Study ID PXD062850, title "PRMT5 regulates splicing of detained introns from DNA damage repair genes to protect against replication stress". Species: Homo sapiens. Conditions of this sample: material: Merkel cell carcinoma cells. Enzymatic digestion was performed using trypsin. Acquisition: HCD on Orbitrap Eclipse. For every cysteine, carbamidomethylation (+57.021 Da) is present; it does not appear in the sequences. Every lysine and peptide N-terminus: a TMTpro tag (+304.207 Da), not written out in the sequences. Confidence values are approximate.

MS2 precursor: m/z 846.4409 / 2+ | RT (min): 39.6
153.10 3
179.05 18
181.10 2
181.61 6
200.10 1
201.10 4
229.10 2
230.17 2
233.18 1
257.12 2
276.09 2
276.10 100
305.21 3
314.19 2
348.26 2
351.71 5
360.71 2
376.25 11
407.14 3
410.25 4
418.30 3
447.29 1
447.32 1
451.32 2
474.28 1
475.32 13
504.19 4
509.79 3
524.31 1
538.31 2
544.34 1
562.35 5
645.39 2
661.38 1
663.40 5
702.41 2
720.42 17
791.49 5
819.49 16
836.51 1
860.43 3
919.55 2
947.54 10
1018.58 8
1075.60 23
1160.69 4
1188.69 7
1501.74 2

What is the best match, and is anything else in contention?
1. AVSTGVQAGIPMPC (99%)

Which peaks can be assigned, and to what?
179.05 [y1], 200.10 [internal QA], 201.10 [internal PM-CO], 229.10 [internal PM], 257.12 [internal QAG], 276.10 [y2], 305.21 [cleaved tag], 348.26 [a1], 376.25 [b1], 407.14 [y3], 447.32 [a2], 475.32 [b2], 504.19 [y4], 544.34 [b3-H2O], 562.35 [b3], 645.39 [b4-H2O], 663.40 [b4], 702.41 [b5-H2O], 720.42 [b5], 791.49 [a6], 819.49 [b6], 919.55 [a7], 947.54 [b7], 1018.58 [b8], 1075.60 [b9], 1160.69 [a10], 1188.69 [b10]

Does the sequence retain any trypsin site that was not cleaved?
No, none.

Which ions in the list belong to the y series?
y1, y2, y3 and y4.

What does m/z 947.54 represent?
The ion b7 gives the peak at m/z 947.54; it corresponds to the first 7 residues (AVSTGVQ), charge 1+.

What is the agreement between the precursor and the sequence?
Against the calculated m/z of 846.4426, the error is -2.0 ppm.